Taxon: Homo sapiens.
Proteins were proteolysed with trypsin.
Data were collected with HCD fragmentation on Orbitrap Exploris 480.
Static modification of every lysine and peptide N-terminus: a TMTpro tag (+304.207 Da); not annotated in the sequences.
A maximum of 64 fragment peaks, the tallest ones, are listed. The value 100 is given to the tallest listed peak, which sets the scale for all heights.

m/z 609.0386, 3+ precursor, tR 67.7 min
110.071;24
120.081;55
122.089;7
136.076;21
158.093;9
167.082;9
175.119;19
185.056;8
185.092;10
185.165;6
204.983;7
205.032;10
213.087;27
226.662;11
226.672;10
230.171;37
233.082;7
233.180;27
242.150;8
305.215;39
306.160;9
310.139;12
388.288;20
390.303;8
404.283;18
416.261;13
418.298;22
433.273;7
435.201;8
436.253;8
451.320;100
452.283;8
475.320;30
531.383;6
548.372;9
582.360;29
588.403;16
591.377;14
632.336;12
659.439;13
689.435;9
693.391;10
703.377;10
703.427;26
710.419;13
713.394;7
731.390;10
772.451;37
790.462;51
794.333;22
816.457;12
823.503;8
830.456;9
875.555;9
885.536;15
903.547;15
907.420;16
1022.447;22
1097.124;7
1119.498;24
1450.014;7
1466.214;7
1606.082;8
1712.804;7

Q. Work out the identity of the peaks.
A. 451.320: y1 +K, 582.360: y2 +M, 710.419: y3 +Q, 823.503: y4 +L, 404.283: b1 +V, 475.320: b2 +A, 588.403: b3 +L, 703.427: b4 +D, 790.462: b5 +S, 903.547: b6 +L, 693.391: y3-NH3, 772.451: b5-H2O, 885.536: b6-H2O, 875.555: a6, 305.215: whole tag

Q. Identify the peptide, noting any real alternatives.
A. VALDSLVLQMK (very high)

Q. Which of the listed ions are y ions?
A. y1, y2, y3 and y4.

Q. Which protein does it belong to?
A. Probable ATP-dependent RNA helicase DHX34 (DHX34, Q14147), residues 523 to 533.

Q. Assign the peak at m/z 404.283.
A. m/z 404.283 is assigned as b1, that is, the first residue (V), charge 1+.

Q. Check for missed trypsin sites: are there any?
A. None.